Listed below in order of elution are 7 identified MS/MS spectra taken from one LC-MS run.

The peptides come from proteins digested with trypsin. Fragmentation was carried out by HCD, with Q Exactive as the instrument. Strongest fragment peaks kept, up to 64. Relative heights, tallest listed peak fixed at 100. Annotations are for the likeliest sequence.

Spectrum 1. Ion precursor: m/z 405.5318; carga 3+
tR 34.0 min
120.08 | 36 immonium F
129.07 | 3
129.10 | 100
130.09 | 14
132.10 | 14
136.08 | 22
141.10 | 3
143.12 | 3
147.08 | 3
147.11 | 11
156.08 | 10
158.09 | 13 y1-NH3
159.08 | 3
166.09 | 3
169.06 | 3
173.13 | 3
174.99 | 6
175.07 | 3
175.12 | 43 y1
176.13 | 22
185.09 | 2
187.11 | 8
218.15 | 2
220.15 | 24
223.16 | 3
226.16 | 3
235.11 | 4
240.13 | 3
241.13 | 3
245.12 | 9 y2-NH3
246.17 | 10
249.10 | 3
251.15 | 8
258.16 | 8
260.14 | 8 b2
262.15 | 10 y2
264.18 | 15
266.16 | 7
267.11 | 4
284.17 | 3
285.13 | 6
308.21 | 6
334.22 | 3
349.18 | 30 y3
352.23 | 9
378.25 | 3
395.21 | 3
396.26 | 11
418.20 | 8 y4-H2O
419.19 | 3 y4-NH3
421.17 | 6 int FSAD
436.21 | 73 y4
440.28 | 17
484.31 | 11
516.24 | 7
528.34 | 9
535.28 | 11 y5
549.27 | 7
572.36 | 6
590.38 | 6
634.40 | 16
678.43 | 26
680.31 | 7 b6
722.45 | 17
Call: MKFSADVSSSR (prob. 98%)
Modifications: none; Elemental formula: C50H83N15O18S; Matched intensity: 34%; Bond coverage: 6 of 10; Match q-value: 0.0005

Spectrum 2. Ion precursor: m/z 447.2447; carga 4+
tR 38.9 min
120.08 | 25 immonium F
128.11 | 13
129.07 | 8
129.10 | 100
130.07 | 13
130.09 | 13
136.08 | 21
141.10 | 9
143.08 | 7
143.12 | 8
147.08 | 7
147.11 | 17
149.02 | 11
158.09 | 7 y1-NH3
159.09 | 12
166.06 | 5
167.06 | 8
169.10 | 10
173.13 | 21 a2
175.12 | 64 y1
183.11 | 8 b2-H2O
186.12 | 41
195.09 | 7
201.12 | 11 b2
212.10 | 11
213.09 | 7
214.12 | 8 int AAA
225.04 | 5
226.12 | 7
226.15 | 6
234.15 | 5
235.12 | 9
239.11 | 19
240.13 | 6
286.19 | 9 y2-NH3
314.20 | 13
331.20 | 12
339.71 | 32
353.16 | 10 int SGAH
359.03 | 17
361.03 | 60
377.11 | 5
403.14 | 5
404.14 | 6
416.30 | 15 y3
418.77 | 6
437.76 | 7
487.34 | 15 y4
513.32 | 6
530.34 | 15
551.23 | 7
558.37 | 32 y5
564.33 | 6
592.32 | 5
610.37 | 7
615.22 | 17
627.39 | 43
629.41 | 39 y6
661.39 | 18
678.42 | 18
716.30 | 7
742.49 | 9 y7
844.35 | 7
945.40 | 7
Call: VTSGAHFDTQIAAAIKR (prob. 90%)
Modifications: none; Elemental formula: C78H128N24O24; Matched intensity: 28%; Bond coverage: 7 of 16; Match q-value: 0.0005

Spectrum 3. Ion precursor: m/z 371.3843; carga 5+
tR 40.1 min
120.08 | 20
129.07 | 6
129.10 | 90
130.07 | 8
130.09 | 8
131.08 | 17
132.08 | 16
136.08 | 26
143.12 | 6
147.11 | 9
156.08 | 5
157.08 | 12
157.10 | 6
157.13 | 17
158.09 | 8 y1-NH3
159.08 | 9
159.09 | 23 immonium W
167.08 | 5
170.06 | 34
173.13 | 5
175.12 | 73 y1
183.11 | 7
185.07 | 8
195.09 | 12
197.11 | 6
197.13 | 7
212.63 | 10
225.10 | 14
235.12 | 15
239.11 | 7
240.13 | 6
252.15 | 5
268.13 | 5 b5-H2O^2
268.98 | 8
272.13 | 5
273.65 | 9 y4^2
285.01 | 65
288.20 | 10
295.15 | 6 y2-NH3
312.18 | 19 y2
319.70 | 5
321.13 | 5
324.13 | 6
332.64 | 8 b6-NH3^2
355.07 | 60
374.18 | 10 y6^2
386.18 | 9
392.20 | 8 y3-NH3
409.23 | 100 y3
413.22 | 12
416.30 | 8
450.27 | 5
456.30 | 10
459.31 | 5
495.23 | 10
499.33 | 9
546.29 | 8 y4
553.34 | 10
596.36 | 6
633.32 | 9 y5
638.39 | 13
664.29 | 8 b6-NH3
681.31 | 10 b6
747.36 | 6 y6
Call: WATHGQPSQLNSHPHR (prob. 90%)
Modifications: none; Elemental formula: C80H117N29O23; Matched intensity: 32%; Bond coverage: 7 of 15; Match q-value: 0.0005

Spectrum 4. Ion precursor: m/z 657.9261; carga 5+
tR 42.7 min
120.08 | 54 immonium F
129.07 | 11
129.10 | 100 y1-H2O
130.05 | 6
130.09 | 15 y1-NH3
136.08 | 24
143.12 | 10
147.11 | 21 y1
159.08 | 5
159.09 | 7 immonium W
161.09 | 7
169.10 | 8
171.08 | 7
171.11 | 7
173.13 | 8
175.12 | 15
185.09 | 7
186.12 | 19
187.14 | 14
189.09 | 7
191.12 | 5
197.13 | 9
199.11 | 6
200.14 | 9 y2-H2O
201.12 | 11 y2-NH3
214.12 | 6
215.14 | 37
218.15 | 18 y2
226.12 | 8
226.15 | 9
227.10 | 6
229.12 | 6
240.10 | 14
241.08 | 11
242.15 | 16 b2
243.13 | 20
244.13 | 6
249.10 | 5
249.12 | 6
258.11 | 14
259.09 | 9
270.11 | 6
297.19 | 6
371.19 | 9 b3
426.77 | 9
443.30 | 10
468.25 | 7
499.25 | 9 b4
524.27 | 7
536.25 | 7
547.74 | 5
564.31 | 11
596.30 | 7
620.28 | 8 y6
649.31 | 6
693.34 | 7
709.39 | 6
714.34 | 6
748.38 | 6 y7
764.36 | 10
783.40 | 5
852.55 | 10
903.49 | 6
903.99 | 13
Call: IQEQIEQFEQENIQDKHWTLKGETDAK (prob. 90%)
Modifications: none; Elemental formula: C143H221N39O50; Matched intensity: 37%; Bond coverage: 7 of 26; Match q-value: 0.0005

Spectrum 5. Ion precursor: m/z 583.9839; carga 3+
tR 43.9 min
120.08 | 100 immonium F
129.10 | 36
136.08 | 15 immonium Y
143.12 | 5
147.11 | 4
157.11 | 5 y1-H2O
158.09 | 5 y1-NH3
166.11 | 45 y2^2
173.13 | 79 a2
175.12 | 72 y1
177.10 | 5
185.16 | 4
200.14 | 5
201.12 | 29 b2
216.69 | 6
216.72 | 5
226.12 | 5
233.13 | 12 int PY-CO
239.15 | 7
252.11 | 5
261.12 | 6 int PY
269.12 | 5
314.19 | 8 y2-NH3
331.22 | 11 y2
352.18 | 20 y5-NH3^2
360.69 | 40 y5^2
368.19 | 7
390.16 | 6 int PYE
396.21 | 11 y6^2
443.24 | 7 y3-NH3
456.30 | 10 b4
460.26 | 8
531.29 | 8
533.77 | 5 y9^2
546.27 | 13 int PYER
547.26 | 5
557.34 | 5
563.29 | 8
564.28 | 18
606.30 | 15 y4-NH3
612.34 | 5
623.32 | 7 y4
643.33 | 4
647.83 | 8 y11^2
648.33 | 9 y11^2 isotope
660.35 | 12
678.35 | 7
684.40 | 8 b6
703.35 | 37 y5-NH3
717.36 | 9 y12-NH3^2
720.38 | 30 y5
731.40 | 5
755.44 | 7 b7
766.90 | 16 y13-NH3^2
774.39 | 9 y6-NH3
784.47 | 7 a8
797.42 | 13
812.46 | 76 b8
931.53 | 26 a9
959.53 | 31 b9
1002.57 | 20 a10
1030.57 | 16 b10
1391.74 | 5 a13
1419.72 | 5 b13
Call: SIVREVAGFAPYERR (prob. 99%)
Modifications: none; Elemental formula: C78H124N24O22; Matched intensity: 81%; Bond coverage: 10 of 14; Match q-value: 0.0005

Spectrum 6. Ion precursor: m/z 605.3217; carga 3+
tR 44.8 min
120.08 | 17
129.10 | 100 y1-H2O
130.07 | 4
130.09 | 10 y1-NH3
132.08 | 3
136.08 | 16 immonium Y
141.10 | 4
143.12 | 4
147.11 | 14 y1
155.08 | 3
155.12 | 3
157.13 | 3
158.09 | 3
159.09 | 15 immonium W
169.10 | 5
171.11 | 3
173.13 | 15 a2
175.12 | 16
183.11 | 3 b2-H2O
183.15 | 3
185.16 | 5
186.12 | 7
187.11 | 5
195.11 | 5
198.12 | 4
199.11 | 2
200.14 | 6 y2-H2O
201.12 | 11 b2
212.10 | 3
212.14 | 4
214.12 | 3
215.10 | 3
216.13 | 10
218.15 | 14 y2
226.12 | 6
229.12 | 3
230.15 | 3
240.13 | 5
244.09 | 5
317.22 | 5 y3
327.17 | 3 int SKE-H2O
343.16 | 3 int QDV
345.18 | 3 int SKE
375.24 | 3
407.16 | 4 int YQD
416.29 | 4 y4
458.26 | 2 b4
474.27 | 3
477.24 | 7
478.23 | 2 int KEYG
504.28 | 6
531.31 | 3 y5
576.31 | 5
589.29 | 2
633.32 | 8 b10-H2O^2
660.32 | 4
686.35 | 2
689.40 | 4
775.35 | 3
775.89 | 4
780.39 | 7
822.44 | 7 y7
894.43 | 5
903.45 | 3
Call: ISKEYGWKYQDVVAK (prob. 99%)
Modifications: none; Elemental formula: C85H128N20O24; Matched intensity: 55%; Bond coverage: 8 of 14; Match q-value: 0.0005

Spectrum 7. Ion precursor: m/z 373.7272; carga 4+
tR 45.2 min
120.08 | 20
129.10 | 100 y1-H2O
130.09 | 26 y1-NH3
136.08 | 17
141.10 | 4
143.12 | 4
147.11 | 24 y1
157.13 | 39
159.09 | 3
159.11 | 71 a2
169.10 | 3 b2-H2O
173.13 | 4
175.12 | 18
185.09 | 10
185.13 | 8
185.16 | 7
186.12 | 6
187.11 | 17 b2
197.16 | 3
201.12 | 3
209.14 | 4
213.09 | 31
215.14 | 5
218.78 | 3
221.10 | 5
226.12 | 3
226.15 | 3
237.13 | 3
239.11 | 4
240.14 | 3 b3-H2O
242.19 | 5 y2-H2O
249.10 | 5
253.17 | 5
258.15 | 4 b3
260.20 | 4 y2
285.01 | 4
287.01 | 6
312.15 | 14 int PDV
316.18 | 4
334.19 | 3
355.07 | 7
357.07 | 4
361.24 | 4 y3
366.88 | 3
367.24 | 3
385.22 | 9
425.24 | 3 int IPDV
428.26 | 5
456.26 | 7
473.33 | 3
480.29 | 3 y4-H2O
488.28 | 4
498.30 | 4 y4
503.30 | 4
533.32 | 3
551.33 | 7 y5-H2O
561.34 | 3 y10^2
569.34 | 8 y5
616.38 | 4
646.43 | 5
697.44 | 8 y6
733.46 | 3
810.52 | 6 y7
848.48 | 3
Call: SVAIPDVLKAHTIK (prob. 99%)
Modifications: none; Elemental formula: C68H118N18O19; Matched intensity: 51%; Bond coverage: 10 of 13; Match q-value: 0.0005